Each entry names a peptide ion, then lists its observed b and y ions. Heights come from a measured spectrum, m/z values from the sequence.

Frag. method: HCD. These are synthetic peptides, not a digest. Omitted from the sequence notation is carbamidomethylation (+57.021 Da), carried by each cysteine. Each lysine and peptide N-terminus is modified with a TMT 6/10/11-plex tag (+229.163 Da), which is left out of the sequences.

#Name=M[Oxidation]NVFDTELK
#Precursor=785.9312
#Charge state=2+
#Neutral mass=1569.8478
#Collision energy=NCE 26
376.276: 37 = y1
377.206: 16 = b1
489.360: 34 = y2
491.249: 9 = b2
590.317: 23 = b3
618.402: 7 = y3
719.450: 100 = y4
737.385: 14 = b4
834.477: 19 = y5
852.412: 62 = b5
981.545: 45 = y6
1080.614: 10 = y7
1082.503: 13 = b7
1194.657: 20 = y8
1195.587: 19 = b8

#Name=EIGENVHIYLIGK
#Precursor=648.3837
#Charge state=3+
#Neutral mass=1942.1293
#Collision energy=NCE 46
359.213: 20 = b1
376.276: 13 = y1
433.297: 35 = y2
472.297: 15 = b2
504.769: 7 = b7++
529.318: 14 = b3
546.381: 22 = y3
561.311: 1 = b8++
658.361: 36 = b4
659.465: 9 = y4
772.404: 100 = b5
822.529: 11 = y5
871.472: 39 = b6
935.613: 2 = y6

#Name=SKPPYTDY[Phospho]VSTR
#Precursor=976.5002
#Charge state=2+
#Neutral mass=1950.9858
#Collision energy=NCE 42
175.119: 96 = y1
276.167: 31 = y2
317.202: 54 = b1
363.199: 28 = y3
462.267: 20 = y4
566.842: 11 = b6++
624.355: 93 = b7++
674.460: 100 = b2
705.297: 94 = y5
745.870: 17 = b8++
771.513: 8 = b3
820.324: 15 = y6
921.371: 12 = y7
1031.629: 7 = b5
1084.435: 18 = y8
1247.704: 23 = b7
1278.540: 63 = y10
1777.881: 8 = b11

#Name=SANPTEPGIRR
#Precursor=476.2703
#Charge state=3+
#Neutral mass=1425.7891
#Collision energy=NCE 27
175.119: 9 = y1
299.693: 100 = y5++
364.214: 3 = y6++
388.239: 2 = b2
463.264: 4 = y8++
501.326: 2 = y4
502.282: 25 = b3
598.378: 19 = y5
626.846: 9 = b10++
700.383: 3 = b5
727.421: 3 = y6
829.425: 20 = b6

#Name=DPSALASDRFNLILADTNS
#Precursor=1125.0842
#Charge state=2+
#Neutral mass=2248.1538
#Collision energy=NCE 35
220.093: 4 = y2
321.140: 1 = y3
345.197: 100 = b1
442.250: 2 = b2
529.282: 4 = b3
571.804: 3 = b9++
600.319: 10 = b4
620.289: 2 = y6
645.338: 1 = b10++
702.359: 7 = b11++
713.403: 10 = b5
758.901: 12 = b12++
784.440: 7 = b6
815.444: 22 = b13++
871.472: 2 = b7
871.986: 18 = b14++
907.504: 11 = b15++
965.018: 50 = b16++
986.499: 11 = b8
1015.541: 6 = b17++
1072.563: 9 = b18++
1107.568: 2 = y10
1263.669: 9 = y11
1465.728: 2 = y13
1516.796: 1 = b12
1536.765: 3 = y14
1629.880: 2 = b13
1649.849: 1 = y15
1720.886: 1 = y16
1904.971: 12 = y18

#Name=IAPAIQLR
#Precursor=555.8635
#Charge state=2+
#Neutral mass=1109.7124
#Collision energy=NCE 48
175.119: 78 = y1
288.203: 14 = y2
343.254: 70 = b1
414.291: 85 = b2
416.262: 10 = y3
511.344: 16 = b3
529.346: 6 = y4
582.381: 100 = b4
600.383: 5 = y5
695.465: 20 = b5
697.436: 25 = y6
768.473: 26 = y7
823.524: 4 = b6

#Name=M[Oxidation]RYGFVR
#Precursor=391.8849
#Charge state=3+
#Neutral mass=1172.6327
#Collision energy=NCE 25
175.119: 69 = y1
211.132: 7 = y3++
239.642: 4 = y4++
267.157: 24 = b2++
274.187: 24 = y2
321.174: 8 = y5++
348.689: 2 = b3++
377.206: 9 = b1
399.224: 25 = y6++
421.256: 30 = y3
450.734: 22 = b5++
478.277: 100 = y4
500.268: 28 = b6++
641.341: 37 = y5
900.460: 2 = b5

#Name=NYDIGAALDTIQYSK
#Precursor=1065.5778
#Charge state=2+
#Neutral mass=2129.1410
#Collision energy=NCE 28
344.213: 29 = b1
376.276: 29 = y1
463.308: 29 = y2
507.276: 14 = b2
622.303: 100 = b3
626.371: 29 = y3
735.387: 43 = b4
754.430: 29 = y4
792.409: 14 = b5
863.446: 29 = b6
934.483: 29 = b7
968.561: 57 = y6
1047.567: 14 = b8
1083.588: 14 = y7
1162.594: 43 = b9
1196.672: 14 = y8
1267.710: 14 = y9
1395.768: 29 = y11
1508.852: 29 = y12

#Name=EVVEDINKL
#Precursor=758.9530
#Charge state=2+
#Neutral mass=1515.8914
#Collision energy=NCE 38
359.213: 100 = b1
458.281: 59 = b2
489.360: 20 = y2
557.350: 30 = b3
603.403: 30 = y3
686.392: 19 = b4
693.406: 16 = b8++
716.487: 35 = y4
801.419: 57 = b5
831.514: 14 = y5
914.503: 11 = b6
960.556: 14 = y6
1028.546: 8 = b7
1059.625: 13 = y7
1158.693: 11 = y8

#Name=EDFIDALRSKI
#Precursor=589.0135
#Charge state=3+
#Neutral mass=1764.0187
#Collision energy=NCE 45
132.102: 2 = y1
359.213: 21 = b1
366.750: 4 = y4++
423.292: 3 = y5++
458.811: 66 = y6++
474.240: 100 = b2
489.360: 20 = y2
516.324: 4 = y7++
576.392: 47 = y3
595.324: 5 = b8++
621.308: 72 = b3
646.400: 23 = y9++
703.914: 4 = y10++
732.493: 2 = y4
734.392: 19 = b4
849.419: 70 = b5
916.614: 3 = y6
920.456: 18 = b6
1031.641: 3 = y7

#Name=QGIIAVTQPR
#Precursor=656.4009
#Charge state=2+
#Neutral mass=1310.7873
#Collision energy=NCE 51
175.119: 45 = y1
272.172: 33 = y2
358.229: 46 = b1
400.230: 7 = y3
415.250: 88 = b2
501.278: 4 = y4
528.334: 100 = b3
600.346: 2 = y5
641.418: 54 = b4
671.383: 4 = y6
712.456: 27 = b5
784.468: 2 = y7
811.524: 3 = b6
954.573: 2 = y9